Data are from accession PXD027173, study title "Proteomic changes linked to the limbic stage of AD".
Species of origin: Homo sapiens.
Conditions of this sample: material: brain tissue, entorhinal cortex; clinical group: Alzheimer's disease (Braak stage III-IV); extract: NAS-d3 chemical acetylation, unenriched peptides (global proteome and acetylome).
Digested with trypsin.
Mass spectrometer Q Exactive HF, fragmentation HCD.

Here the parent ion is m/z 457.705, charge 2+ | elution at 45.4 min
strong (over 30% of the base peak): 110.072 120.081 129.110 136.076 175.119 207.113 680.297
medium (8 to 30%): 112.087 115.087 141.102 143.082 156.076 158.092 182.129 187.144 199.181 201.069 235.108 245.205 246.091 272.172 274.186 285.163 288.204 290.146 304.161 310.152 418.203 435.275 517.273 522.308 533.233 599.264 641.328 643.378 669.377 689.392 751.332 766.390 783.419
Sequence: YAFQDDR
Est. probability: 90%
Next best: SFFNDER (prob. 5%)
More than one peptide fits the precursor and some of the fragments.
PTMs: none
Molecular formula: C40H55N11O14
Theoretical neutral mass: 913.3930 Da
Cleavages seen: 5 of 6
Precursor neutral mass: 913.395 Da
Residues whose order the peaks leave open: Q4-D5
Peak identities under the best match:
175.12: y1
290.15: y2
533.23: y4
680.30: y5
751.33: y6
235.11: b2
158.09: y1-NH3
207.11: a2
112.09: imm. R-NH3
120.08: imm. F
136.08: imm. Y